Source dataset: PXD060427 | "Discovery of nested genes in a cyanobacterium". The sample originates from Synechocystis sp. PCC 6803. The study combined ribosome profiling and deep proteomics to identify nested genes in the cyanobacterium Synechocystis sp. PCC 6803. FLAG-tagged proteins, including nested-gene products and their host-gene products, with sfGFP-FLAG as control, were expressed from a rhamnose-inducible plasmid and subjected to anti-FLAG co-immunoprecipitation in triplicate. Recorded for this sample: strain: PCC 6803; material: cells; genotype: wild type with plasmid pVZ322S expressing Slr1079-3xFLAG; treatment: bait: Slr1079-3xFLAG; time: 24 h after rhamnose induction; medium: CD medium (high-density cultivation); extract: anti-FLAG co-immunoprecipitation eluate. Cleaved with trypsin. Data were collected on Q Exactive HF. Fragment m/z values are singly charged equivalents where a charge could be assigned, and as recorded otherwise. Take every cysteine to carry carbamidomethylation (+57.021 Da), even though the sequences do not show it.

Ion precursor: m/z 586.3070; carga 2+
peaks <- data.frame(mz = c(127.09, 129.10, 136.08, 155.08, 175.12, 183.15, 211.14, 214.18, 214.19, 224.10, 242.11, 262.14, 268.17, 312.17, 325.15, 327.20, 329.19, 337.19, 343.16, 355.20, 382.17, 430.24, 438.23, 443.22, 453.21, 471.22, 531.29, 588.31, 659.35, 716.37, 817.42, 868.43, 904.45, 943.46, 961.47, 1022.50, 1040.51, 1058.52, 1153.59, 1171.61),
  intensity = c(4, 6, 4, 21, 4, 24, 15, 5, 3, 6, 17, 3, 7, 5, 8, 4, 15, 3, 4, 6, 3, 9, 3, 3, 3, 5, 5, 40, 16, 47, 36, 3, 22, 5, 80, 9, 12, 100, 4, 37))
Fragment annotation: 175.12 = y1+, 329.19 = y3+, 430.24 = y4+, 531.29 = y5+, 588.31 = y6+, 659.35 = y7+, 716.37 = y8+, 817.42 = y9+, 904.45 = y10+, 961.47 = y11+, 1058.52 = y12+, 211.14 = b2+, 268.17 = b3+, 355.20 = b4+, 312.17 = y3-NH3+, 943.46 = y11-H2O+, 1040.51 = y12-H2O+, 337.19 = b4-H2O+, 438.23 = b5-H2O+, 183.15 = a2+, 327.20 = a4+, 1171.61 = prec+, 127.09 = int PG-CO, 155.08 = int PG, 224.10 = int PGS-H2O, 242.11 = int PGS, 343.16 = int PGST, 471.22 = int PGSTGA
Possible sequences:
- LPGSTGAGTTPGR, probability 99%
Modified residues: none
Calculated monoisotopic mass: 1170.5993 Da
Error: +0.1 ppm
Bonds covered: 11 of 12
Protein: Large ribosomal subunit protein uL3 (rplC, P73320)
Position in protein: 143-155
Precursor neutral mass: 1170.599 Da
Stretches of unproven order: P11-G12